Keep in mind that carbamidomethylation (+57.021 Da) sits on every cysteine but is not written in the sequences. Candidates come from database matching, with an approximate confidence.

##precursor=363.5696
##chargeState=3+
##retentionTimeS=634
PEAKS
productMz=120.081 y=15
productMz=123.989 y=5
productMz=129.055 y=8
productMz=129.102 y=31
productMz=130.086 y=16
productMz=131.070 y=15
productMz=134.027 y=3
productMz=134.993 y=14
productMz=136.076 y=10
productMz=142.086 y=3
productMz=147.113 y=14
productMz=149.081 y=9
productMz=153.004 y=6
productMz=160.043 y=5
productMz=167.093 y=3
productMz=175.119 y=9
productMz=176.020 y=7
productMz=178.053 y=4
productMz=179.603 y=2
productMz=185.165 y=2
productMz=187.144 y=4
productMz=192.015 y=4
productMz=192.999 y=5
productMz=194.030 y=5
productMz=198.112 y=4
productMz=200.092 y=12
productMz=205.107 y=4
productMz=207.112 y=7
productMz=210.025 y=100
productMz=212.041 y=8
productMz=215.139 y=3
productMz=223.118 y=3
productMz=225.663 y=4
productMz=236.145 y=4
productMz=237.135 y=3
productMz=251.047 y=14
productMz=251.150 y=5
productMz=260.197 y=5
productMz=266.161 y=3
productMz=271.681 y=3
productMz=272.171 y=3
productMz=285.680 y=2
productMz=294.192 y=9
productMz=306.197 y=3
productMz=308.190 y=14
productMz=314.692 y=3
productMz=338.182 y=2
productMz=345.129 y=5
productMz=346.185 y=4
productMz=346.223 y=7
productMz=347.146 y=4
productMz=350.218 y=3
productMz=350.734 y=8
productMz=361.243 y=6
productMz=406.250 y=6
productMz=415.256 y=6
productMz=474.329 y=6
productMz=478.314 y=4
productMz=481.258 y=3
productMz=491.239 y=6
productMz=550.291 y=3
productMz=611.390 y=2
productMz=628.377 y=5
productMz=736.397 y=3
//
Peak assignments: 147.113 = y1+ | 260.197 = y2+ | 361.243 = y3+ | 474.329 = y4+ | 611.390 = y5+ | 306.197 = y5++ | 266.161 = b2+ | 478.314 = b4+ | 308.190 = b5++ | 415.256 = b7++ | 129.102 = y1-H2O+ | 130.086 = y1-NH3+ | 406.250 = b7-H2O++
Proposed peptides:
  HKLVHLTLK, 99%
Modified residues: none
Elemental formula: C51H89N15O11
Explained intensity: 23%
Bonds covered: 6 of 8
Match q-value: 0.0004
Protein's organism: Mus musculus
Stretches of unproven order: H1-K2, L3-V4

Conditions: The sample was taken from Mus musculus. Experimental condition: material: testis lysate; treatment: immunoprecipitation with anti-SMG7. Proteolytic enzyme: trypsin. Setup: LTQ Orbitrap Elite, HCD.